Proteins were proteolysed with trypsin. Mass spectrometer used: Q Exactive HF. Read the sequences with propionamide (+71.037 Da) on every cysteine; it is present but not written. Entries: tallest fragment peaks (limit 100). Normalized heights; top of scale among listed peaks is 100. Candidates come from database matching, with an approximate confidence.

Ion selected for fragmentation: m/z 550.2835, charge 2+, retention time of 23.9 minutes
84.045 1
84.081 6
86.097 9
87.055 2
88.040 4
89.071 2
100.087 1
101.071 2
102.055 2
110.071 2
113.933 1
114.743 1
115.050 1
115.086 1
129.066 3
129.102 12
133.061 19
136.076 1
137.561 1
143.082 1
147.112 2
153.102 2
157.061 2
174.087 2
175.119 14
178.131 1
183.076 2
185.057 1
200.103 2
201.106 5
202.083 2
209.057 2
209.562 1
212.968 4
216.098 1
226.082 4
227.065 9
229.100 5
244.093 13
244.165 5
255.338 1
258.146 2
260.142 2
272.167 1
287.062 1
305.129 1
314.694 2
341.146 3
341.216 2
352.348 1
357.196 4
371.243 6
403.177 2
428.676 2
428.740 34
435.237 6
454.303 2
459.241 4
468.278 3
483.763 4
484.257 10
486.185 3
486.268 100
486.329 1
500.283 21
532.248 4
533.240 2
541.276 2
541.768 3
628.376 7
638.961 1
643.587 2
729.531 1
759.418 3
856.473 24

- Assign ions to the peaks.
  84.05 immonium Q-NH3, 84.08 immonium K-NH3, 86.10 immonium L/I, 88.04 a(1), 101.07 immonium Q, 175.12 y(1), 216.10 a(2), 226.08 b(2)-H2O, 227.07 b(2)-NH3, 244.09 b(2), 314.69 y(5)++, 341.15 b(3), 357.20 int PMK, 428.74 y(7)++, 483.76 y(8)-H2O++, 484.26 y(8)-NH3++, 500.28 y(4), 541.28 precursor-H2O++, 541.77 precursor-NH3++, 628.38 y(5), 759.42 y(6), 856.47 y(7)

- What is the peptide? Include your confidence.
  DQPMKPLDR
Confidence: strong

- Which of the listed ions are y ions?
  y1, y4, y5, y6 and y7.

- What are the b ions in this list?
  b2 and b3.